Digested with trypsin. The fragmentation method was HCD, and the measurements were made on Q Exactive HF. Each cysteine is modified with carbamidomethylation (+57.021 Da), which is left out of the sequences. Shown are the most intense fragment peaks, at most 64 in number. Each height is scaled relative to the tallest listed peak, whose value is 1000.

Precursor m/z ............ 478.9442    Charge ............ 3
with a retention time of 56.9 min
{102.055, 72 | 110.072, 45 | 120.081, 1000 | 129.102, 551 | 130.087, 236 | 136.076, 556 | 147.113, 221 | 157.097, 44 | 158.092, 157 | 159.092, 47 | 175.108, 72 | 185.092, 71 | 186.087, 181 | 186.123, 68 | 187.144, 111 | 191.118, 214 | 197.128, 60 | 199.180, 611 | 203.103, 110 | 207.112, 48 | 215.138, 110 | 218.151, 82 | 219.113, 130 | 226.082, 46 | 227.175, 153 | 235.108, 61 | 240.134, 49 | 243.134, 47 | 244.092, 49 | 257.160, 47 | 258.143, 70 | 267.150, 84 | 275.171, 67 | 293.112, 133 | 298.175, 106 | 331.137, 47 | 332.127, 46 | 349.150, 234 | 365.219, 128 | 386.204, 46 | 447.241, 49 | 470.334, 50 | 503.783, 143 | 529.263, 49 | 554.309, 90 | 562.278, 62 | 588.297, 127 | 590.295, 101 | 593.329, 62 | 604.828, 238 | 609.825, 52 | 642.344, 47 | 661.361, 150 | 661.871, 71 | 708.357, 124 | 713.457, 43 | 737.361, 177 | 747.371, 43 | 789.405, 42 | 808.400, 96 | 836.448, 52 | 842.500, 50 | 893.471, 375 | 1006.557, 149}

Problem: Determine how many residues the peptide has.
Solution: Peptide length = 13 residues.

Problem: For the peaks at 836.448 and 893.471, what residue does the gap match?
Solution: A difference of 57.023 is observed; it matches glycine (G), residue mass 57.021.

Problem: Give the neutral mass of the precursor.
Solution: The calculation (m/z − 1.00728) × 3 returns 1433.811 Da.

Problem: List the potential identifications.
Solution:
1) LLTTIGKDLDFAK (confidence 0.99)

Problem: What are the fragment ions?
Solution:
m/z 147.113: y1
m/z 218.151: y2
m/z 365.219: y3
m/z 593.329: y5
m/z 708.357: y6
m/z 836.448: y7
m/z 893.471: y8
m/z 447.241: y8++
m/z 1006.557: y9
m/z 503.783: y9++
m/z 554.309: y10++
m/z 604.828: y11++
m/z 227.175: b2
m/z 842.500: b8
m/z 129.102: y1-H2O
m/z 130.087: y1-NH3
m/z 199.180: a2
m/z 175.108: internal TT-CO
m/z 185.092: internal TT-H2O
m/z 186.123: internal GK
m/z 187.144: internal LT-CO
m/z 191.118: internal FA-CO
m/z 197.128: internal LT-H2O
m/z 203.103: internal TT
m/z 215.138: internal LT
m/z 219.113: internal FA
m/z 120.081: imm. F

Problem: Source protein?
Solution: Eukaryotic translation initiation factor 4 gamma 1 (Eif4g1, Q6NZJ6), residues 942 to 954.

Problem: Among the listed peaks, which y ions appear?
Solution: y1, y2, y3, y5, y6, y7, y8, y9, y10 and y11.

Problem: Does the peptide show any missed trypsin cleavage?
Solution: Yes; the enzyme missed 1, after K7.

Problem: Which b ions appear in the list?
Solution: b2 and b8.